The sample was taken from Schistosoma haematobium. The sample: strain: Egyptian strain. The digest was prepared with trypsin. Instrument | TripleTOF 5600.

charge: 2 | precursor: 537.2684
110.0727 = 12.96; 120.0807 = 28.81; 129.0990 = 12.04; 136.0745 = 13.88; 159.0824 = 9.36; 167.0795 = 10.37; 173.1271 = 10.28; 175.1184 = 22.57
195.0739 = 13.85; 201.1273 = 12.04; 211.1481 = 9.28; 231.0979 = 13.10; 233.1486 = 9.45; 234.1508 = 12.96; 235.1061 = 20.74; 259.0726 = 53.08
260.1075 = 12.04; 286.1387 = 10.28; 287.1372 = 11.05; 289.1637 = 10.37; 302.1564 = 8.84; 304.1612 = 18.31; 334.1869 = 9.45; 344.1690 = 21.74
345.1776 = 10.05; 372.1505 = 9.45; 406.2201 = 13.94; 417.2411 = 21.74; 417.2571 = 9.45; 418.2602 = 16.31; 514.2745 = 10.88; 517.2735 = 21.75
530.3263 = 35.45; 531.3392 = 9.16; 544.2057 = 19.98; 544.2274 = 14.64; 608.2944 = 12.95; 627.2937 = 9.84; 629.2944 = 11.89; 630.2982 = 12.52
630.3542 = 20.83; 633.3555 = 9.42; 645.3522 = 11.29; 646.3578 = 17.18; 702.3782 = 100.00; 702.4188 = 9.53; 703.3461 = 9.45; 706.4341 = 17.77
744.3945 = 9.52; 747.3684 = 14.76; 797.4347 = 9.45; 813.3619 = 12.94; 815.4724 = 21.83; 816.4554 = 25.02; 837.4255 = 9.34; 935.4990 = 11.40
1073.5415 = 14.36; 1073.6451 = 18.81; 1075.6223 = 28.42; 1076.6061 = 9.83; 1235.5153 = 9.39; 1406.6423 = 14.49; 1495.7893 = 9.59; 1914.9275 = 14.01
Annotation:
| m/z | ion |
|---|---|
| 175.1184 | y1 |
| 304.1612 | y2 |
| 417.2411 | y3 |
| 530.3263 | y4 |
| 645.3522 | y5 |
| 702.3782 | y6 |
| 815.4724 | y7 |
| 259.0726 | b2 |
| 544.2057 | b5 |
| 287.1372 | y2-NH3 |
| 195.0739 | b2-CH4SO |
| 344.1690 | a3 |
| 286.1387 | internal IGD |
Candidate sequences:
- [Gln->pyro-Glu]-QM[Oxidation]IGDIIER - 0.99
Mods: cyclisation to pyroglutamate on the N-terminus and oxidation on M2 | Formula: C45H76N12O16S | Theoretical neutral mass: 1072.5223 Da | Precursor error: -0.0 ppm | Intensity explained: 35% | Backbone bonds with an ion: 7 of 8 | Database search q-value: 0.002 | Source protein: Far upstream element-binding protein 1 (FUBP1, A0A922S256) | Residues: 135-143 | Measured neutral mass: 1072.522 Da | Order not fixed by the main ion series: Q1-M2